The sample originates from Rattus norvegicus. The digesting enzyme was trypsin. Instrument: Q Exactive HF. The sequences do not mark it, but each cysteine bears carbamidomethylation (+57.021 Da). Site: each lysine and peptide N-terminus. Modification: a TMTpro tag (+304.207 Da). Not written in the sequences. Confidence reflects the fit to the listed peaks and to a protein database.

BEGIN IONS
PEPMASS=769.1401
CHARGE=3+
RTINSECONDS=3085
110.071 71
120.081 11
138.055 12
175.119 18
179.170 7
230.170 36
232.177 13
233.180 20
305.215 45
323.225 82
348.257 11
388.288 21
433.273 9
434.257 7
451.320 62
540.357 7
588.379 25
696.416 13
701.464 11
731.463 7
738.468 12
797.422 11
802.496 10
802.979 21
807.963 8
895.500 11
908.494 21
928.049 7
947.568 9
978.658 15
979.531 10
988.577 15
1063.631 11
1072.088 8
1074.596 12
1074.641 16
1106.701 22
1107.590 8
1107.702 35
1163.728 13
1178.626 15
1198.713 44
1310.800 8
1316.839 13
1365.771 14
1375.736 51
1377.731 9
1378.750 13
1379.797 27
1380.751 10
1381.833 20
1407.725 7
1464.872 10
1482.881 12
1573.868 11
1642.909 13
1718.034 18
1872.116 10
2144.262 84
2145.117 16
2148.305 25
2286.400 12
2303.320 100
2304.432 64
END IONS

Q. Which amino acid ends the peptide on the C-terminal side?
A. Residue: lysine (K).

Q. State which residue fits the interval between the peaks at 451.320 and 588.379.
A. The residue mass of histidine (H) is 137.059, which matches the gap of 137.059.

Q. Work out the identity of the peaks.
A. 451.32 = y1; 588.38 = y2; 701.46 = y3; 988.58 = y6; 1198.71 = y8; 433.27 = b1; 978.66 = b3; 1107.70 = b4; 802.98 = b9++; 1718.03 = b10; 928.05 = b11++; 110.07 = H immonium; 305.22 = intact tag

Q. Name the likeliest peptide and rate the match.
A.
1) QKLEPLGTELHK | high

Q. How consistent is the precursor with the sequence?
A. The m/z calculates to 769.1402, so the error is -0.1 ppm.

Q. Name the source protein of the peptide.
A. Apolipoprotein A-I (Apoa1, P04639), residues 140 to 151.

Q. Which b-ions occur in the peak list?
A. b1, b3, b4, b9, b10 and b11.

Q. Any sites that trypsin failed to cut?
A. The count is 1, after K2.